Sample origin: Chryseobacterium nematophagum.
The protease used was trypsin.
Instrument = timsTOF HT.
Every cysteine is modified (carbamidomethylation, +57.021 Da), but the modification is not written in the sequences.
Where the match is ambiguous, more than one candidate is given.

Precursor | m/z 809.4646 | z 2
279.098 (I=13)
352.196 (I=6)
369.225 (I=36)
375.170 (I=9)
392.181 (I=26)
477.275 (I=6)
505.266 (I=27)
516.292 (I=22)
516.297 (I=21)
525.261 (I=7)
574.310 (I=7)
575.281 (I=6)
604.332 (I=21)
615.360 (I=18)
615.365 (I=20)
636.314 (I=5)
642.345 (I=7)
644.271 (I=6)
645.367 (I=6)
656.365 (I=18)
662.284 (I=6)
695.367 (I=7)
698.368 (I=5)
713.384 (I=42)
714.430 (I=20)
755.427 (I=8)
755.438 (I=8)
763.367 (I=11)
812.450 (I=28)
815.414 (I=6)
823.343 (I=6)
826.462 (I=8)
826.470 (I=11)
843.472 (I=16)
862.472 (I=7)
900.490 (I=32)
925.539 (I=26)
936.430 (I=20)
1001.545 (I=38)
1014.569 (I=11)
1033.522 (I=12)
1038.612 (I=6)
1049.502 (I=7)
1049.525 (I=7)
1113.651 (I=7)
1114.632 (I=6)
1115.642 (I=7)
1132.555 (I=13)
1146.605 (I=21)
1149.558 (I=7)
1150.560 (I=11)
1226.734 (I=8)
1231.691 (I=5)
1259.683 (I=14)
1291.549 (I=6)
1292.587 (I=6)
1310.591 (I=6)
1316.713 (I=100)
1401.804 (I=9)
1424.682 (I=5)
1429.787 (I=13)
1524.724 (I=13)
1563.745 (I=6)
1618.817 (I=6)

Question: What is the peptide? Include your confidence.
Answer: DYLIVKEGDLLGIIG - 0.99

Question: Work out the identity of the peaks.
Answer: b2 279.10; b3 392.18; b4 505.27; b5 604.33; b7-H2O 843.47; b8-H2O 900.49; y10 1014.57; b9 1033.52; y11 1113.65; b10 1146.61; y12 1226.73; a11 1231.69; b11 1259.68; b12 1316.71; a13 1401.80; b13 1429.79

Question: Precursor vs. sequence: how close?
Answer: Since the calculated m/z is 809.4585, the error works out to +7.5 ppm.

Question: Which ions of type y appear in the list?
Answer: y10, y11 and y12.